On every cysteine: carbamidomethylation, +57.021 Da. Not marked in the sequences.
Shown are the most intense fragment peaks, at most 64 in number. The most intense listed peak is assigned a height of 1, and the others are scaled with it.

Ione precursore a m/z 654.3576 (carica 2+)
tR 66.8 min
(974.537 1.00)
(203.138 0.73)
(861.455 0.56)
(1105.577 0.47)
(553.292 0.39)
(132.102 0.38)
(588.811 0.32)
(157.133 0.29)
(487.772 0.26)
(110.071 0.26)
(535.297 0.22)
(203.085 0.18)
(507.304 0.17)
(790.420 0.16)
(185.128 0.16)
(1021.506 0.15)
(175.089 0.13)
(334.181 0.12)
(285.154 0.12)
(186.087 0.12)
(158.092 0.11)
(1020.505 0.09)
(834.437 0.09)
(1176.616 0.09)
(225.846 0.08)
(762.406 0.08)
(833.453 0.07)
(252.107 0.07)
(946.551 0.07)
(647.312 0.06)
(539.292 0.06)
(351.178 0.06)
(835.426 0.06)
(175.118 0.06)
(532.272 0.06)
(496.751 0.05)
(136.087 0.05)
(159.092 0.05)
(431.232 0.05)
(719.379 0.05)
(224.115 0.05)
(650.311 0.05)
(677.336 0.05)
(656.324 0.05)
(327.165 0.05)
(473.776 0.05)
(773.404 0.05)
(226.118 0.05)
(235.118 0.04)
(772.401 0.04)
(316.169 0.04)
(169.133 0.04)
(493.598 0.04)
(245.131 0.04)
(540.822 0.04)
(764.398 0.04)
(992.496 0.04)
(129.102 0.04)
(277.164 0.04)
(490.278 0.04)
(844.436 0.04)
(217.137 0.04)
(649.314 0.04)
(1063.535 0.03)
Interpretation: AIVNHPSAALMAL (confidence 0.99)
Mods: none | Elemental formula: C58H98N16O16S | Monoisotopic mass: 1306.7067 Da | Precursor mass error: -4.7 ppm | Organism: Homo sapiens | Measured neutral mass: 1306.701 Da
Explained peaks:
(974.537 1.00) b10
(203.138 0.73) y2
(861.455 0.56) b9
(1105.577 0.47) b11
(553.292 0.39) b11^2
(132.102 0.38) y1
(588.811 0.32) b12^2
(157.133 0.29) a2
(487.772 0.26) b10^2
(110.071 0.26) immonium H
(535.297 0.22) b5
(203.085 0.18) internal MA
(507.304 0.17) a5
(790.420 0.16) b8
(185.128 0.16) b2
(1021.506 0.15) unknown
(175.089 0.13) internal MA-28
(334.181 0.12) y3
(285.154 0.12) unknown
(186.087 0.12) unknown
(158.092 0.11) unknown
(1020.505 0.09) unknown
(834.437 0.09) unknown
(1176.616 0.09) b12
(225.846 0.08) unknown
(762.406 0.08) unknown
(833.453 0.07) unknown
(252.107 0.07) internal NH
(946.551 0.07) unknown
(647.312 0.06) unknown
(539.292 0.06) unknown
(351.178 0.06) internal VNH
(835.426 0.06) unknown
(175.118 0.06) unknown
(532.272 0.06) unknown
(496.751 0.05) unknown
(136.087 0.05) unknown
(159.092 0.05) unknown
(431.232 0.05) b9^2
(719.379 0.05) b7
(224.115 0.05) internal NH-28
(650.311 0.05) unknown
(677.336 0.05) unknown
(656.324 0.05) unknown
(327.165 0.05) internal PSAA
(473.776 0.05) unknown
(773.404 0.05) unknown
(226.118 0.05) unknown
(235.118 0.04) internal HP
(772.401 0.04) b8-18
(316.169 0.04) y3-18
(169.133 0.04) unknown
(493.598 0.04) unknown
(245.131 0.04) internal LM
(540.822 0.04) unknown
(764.398 0.04) unknown
(992.496 0.04) unknown
(129.102 0.04) unknown
(277.164 0.04) unknown
(490.278 0.04) unknown
(844.436 0.04) unknown
(217.137 0.04) internal LM-28
(649.314 0.04) unknown
(1063.535 0.03) unknown

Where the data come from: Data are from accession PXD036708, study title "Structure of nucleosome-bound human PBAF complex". Taxon: Homo sapiens. Sample conditions: strain: Expi293F; material: purified recombinant PBAF complex bound to acetylated nucleosome; treatment: DSS cross-linking with ADP-BeF3. Cleaved with trypsin. Spectra were recorded on Q Exactive using HCD fragmentation.